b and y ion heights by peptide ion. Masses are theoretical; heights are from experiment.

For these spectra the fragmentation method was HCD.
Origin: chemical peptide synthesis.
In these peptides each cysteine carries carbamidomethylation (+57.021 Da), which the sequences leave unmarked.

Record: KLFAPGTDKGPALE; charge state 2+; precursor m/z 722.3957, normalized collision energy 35
{148.0604, 12.5} = y1
{242.1863, 31.3} = b2
{261.1445, 16.7} = y2
{389.2547, 29.2} = b3
{429.2344, 20.8} = y4
{460.2918, 75.0} = b4
{486.2558, 12.5} = y5
{492.7535, 22.9} = y10²⁺
{528.2720, 4.2} = y11²⁺
{592.3271, 2.1} = b12²⁺
{614.3508, 33.3} = y6
{648.8691, 2.1} = b13²⁺
{729.3777, 8.3} = y7
{830.4407, 10.4} = b8
{887.4469, 12.5} = y9
{958.5356, 4.2} = b9
{984.4996, 100.0} = y10
{1015.5571, 4.2} = b10
{1055.5367, 22.9} = y11
{1202.6052, 8.3} = y12

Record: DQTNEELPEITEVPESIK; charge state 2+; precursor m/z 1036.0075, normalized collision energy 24
{147.1128, 3.0} = y1
{244.0928, 9.0} = b2
{345.1405, 6.0} = b3
{347.2289, 4.0} = y3
{459.1834, 3.0} = b4
{573.3243, 58.0} = y5
{588.2260, 7.0} = b5
{672.3926, 10.0} = y6
{717.2686, 13.0} = b6
{801.4352, 3.0} = y7
{830.3527, 22.0} = b7
{902.4829, 16.0} = y8
{1015.5670, 4.0} = y9
{1169.5321, 5.0} = b10
{1241.6624, 100.0} = y11
{1354.7465, 19.0} = y12
{1483.7891, 10.0} = y13
{1498.6908, 6.0} = b13
{1612.8317, 4.0} = y14

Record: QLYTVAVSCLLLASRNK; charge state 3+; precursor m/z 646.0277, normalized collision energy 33
{147.1128, 16.0} = y1
{242.1499, 22.0} = b2
{261.1557, 10.0} = y2
{401.2507, 5.0} = y7²⁺
{405.2133, 12.0} = b3
{504.2889, 36.0} = y4
{537.8080, 3.0} = y9²⁺
{575.3260, 87.0} = y5
{581.3240, 35.0} = y10²⁺
{630.8583, 23.0} = y11²⁺
{666.3768, 67.0} = y12²⁺
{676.3665, 4.0} = b6
{688.4100, 100.0} = y6
{715.9110, 27.0} = y13²⁺
{766.4349, 28.0} = y14²⁺
{801.4941, 73.0} = y7
{847.9666, 26.0} = y15²⁺
{914.5782, 25.0} = y8
{1074.6088, 25.0} = y9
{1161.6409, 58.0} = y10
{1260.7092, 13.0} = y11
{1331.7463, 15.0} = y12

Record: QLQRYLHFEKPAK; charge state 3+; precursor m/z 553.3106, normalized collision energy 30
{147.1128, 91.0} = y1
{218.1499, 5.0} = y2
{242.1499, 9.0} = b2
{315.2027, 66.0} = y3
{345.1901, 8.0} = b5²⁺
{360.2080, 10.0} = y6²⁺
{428.7374, 49.0} = y7²⁺
{443.2976, 25.0} = y4
{470.2616, 57.0} = b7²⁺
{543.7958, 22.0} = b8²⁺
{572.3402, 32.0} = y5
{608.3171, 46.0} = b9²⁺
{672.3646, 44.0} = b10²⁺
{689.3729, 34.0} = b5
{708.8909, 63.0} = y11²⁺
{719.4086, 100.0} = y6
{756.4095, 56.0} = b12²⁺
{765.4330, 75.0} = y12²⁺
{802.4570, 92.0} = b6
{856.4676, 34.0} = y7
{939.5159, 27.0} = b7

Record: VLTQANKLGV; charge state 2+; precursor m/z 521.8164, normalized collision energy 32
{118.0863, 21.0} = y1
{175.1077, 37.0} = y2
{213.1598, 61.0} = b2
{288.1918, 14.0} = y3
{365.2163, 8.0} = y7²⁺
{415.7402, 16.0} = y8²⁺
{416.2867, 35.0} = y4
{463.2769, 17.0} = b9²⁺
{530.3297, 47.0} = y5
{601.3668, 100.0} = y6
{729.4254, 13.0} = y7
{830.4730, 66.0} = y8
{868.5251, 7.0} = b8
{925.5466, 7.0} = b9
{943.5571, 5.0} = y9

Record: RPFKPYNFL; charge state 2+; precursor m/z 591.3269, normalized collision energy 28
{132.1019, 4.8} = y1
{254.1611, 17.9} = b2
{279.1703, 39.3} = y2
{393.2133, 7.1} = y3
{395.2239, 13.1} = b6²⁺
{401.2296, 21.4} = b3
{452.2454, 23.8} = b7²⁺
{513.2764, 4.8} = y8²⁺
{525.7796, 100.0} = b8²⁺
{529.3245, 67.9} = b4
{653.3293, 33.3} = y5
{781.4243, 4.8} = y6
{789.4406, 54.8} = b6
{903.4835, 47.6} = b7
{928.4927, 3.6} = y7
{1025.5455, 13.1} = y8
{1050.5520, 6.0} = b8

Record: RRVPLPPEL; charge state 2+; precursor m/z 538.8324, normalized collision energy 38
{132.1019, 11.4} = y1
{255.1690, 3.8} = b4²⁺
{261.1445, 3.8} = y2
{311.7110, 15.2} = b5²⁺
{313.2095, 3.8} = b2
{358.1973, 36.7} = y3
{360.2374, 50.6} = b6²⁺
{408.7638, 19.0} = b7²⁺
{412.2779, 5.1} = b3
{455.2500, 100.0} = y4
{473.2851, 25.3} = b8²⁺
{509.3307, 5.1} = b4
{622.4147, 34.2} = b5
{665.3868, 2.5} = y6
{719.4675, 1.3} = b6
{764.4553, 1.3} = y7
{920.5564, 2.5} = y8
{945.5629, 1.3} = b8

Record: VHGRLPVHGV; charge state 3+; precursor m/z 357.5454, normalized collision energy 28
{118.0863, 14.1} = y1
{175.1077, 29.6} = y2
{225.6322, 2.8} = b4²⁺
{237.1346, 26.8} = b2
{282.1743, 4.2} = b5²⁺
{294.1561, 2.8} = b3
{312.1666, 36.6} = y3
{330.7007, 53.5} = b6²⁺
{380.2348, 21.1} = b7²⁺
{411.2350, 2.8} = y4
{417.7509, 60.6} = y8²⁺
{448.7643, 4.2} = b8²⁺
{450.2572, 2.8} = b4
{477.2750, 9.9} = b9²⁺
{486.2803, 100.0} = y9²⁺
{508.2878, 8.5} = y5
{563.3412, 5.6} = b5
{621.3719, 2.8} = y6
{660.3940, 57.7} = b6
{759.4624, 21.1} = b7
{834.4944, 7.0} = y8

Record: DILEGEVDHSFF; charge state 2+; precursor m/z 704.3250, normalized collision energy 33
{166.0863, 25.0} = y1
{229.1183, 100.0} = b2
{313.1547, 5.0} = y2
{342.2024, 25.0} = b3
{471.2449, 4.0} = b4
{528.2664, 2.0} = b5
{537.2456, 18.0} = y4
{590.2695, 2.0} = y10²⁺
{652.2725, 13.0} = y5
{657.3090, 2.0} = b6
{751.3409, 9.0} = y6
{880.3835, 3.0} = y7
{937.4050, 38.0} = y8
{1008.4633, 1.0} = b9
{1066.4476, 23.0} = y9
{1095.4952, 3.0} = b10
{1179.5317, 14.0} = y10
{1242.5637, 2.0} = b11

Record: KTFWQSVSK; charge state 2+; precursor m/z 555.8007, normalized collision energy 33
{147.1128, 31.7} = y1
{230.1499, 11.7} = b2
{234.1448, 55.0} = y2
{333.2133, 8.3} = y3
{346.1818, 3.3} = b5²⁺
{377.2183, 3.3} = b3
{389.6978, 1.7} = b6²⁺
{420.2453, 33.3} = y4
{482.7480, 1.7} = b8²⁺
{548.3038, 28.3} = y5
{563.2977, 6.7} = b4
{691.3562, 8.3} = b5
{734.3832, 58.3} = y6
{778.3882, 8.3} = b6
{877.4567, 11.7} = b7
{881.4516, 84.9} = y7
{964.4887, 18.3} = b8
{982.4993, 100.0} = y8

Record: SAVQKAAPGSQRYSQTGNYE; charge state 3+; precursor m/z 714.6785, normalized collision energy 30
{148.0604, 38.3} = y1
{159.0764, 19.2} = b2
{258.1448, 18.1} = b3
{311.1237, 67.0} = y2
{386.2034, 13.8} = b4
{425.1667, 5.3} = y3
{514.2984, 7.4} = b5
{583.2358, 6.4} = y5
{585.3355, 19.2} = b6
{591.3229, 11.7} = b12²⁺
{656.3726, 42.6} = b7
{672.8546, 9.6} = b13²⁺
{716.3706, 13.8} = b14²⁺
{780.3999, 31.9} = b15²⁺
{830.9237, 17.0} = b16²⁺
{859.4344, 23.4} = b17²⁺
{916.4559, 100.0} = b18²⁺
{997.9875, 8.5} = b19²⁺

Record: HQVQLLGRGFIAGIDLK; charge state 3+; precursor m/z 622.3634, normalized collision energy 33
{147.1128, 55.0} = y1
{247.1295, 2.0} = b4²⁺
{260.1969, 100.0} = y2
{266.1248, 73.0} = b2
{365.1932, 15.0} = b3
{375.2238, 17.0} = y3
{466.7749, 2.0} = b8²⁺
{467.2738, 1.0} = y9²⁺
{488.3079, 2.0} = y4
{493.2518, 10.0} = b4
{545.3293, 7.0} = y5
{568.8198, 21.0} = b10²⁺
{573.8351, 5.0} = y11²⁺
{606.3358, 9.0} = b5
{616.3665, 18.0} = y6
{625.3618, 25.0} = b11²⁺
{630.3771, 6.0} = y12²⁺
{660.8804, 19.0} = b12²⁺
{686.9192, 8.0} = y13²⁺
{689.3911, 38.0} = b13²⁺
{719.4199, 5.0} = b6
{729.4505, 2.0} = y7
{745.9332, 9.0} = b14²⁺
{750.9485, 21.0} = y14²⁺
{800.4827, 61.0} = y15²⁺
{803.4467, 84.0} = b15²⁺
{859.9886, 2.0} = b16²⁺
{864.5120, 43.0} = y16²⁺
{933.5404, 4.0} = y9
{1136.6323, 4.0} = b10
{1146.6630, 4.0} = y11
{1259.7471, 2.0} = y12
{1372.8311, 4.0} = y13
{1377.7750, 2.0} = b13

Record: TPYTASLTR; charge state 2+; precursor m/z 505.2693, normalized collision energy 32
{175.1190, 9.0} = y1
{199.1077, 25.0} = b2
{276.1666, 3.0} = y2
{362.1711, 15.0} = b3
{389.2507, 4.0} = y3
{406.2191, 2.0} = y7²⁺
{454.7455, 54.0} = y8²⁺
{463.2187, 5.0} = b4
{476.2827, 25.0} = y4
{547.3198, 52.0} = y5
{648.3675, 100.0} = y6
{811.4308, 76.0} = y7
{908.4836, 9.0} = y8

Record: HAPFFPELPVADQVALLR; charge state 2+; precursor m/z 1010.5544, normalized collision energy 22
{175.1190, 3.0} = y1
{209.1033, 62.0} = b2
{288.2030, 2.0} = y2
{453.2245, 6.0} = b4
{600.2929, 38.0} = b5
{699.4512, 8.0} = y6
{710.9116, 5.0} = y13²⁺
{784.4457, 6.0} = y14²⁺
{814.4781, 1.0} = y7
{826.3882, 4.0} = b7
{885.5153, 1.0} = y8
{906.5063, 100.0} = y16²⁺
{939.4723, 12.0} = b8
{942.0249, 18.0} = y17²⁺
{1081.6365, 20.0} = y10
{1194.7205, 4.0} = y11
{1321.6576, 5.0} = b12
{1420.8158, 40.0} = y13
{1567.8843, 4.0} = y14
{1714.9526, 1.0} = y15
{1812.0055, 26.0} = y16